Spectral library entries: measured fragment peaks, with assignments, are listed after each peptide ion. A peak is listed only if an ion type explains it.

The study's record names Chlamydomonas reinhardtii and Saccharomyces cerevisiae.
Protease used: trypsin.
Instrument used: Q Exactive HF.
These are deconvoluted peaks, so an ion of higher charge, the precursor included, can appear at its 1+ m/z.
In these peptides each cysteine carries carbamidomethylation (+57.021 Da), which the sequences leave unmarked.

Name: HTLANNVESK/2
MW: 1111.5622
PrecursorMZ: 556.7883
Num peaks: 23
84.045 5 E-H2O immonium
84.081 23 K-NH3 immonium
86.097 18 L/I immonium
87.056 5 N immonium
102.055 8 E immonium
110.072 100 H immonium
129.102 43 y1-H2O
130.086 17 y1-NH3
147.113 30 y1
211.119 7 a2
215.140 3 int. TL
216.135 7 y2-H2O
217.082 4 int. ES
234.145 40 y2
239.114 34 b2
345.177 6 y3-H2O
363.186 8 y3
651.321 11 b6
732.377 4 b7-H2O
761.379 10 y7
861.421 5 b8-H2O
874.466 28 y8
975.510 21 y9
Match probability: 0.99

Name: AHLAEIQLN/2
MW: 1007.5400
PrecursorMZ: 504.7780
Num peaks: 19
84.045 11 E-H2O immonium
86.097 100 L/I immonium
87.056 7 N immonium
101.071 15 Q immonium
102.056 4 E immonium
110.072 9 H immonium
133.061 48 y1
157.134 9 int. LA-CO
185.129 6 int. LA
209.103 12 b2
229.118 10 y2-NH3
242.150 6 int. IQ
246.144 13 y2
251.150 3 int. HL
322.187 14 b3
393.223 5 b4
522.267 28 b5
635.353 20 b6
763.411 11 b7
Match probability: 0.99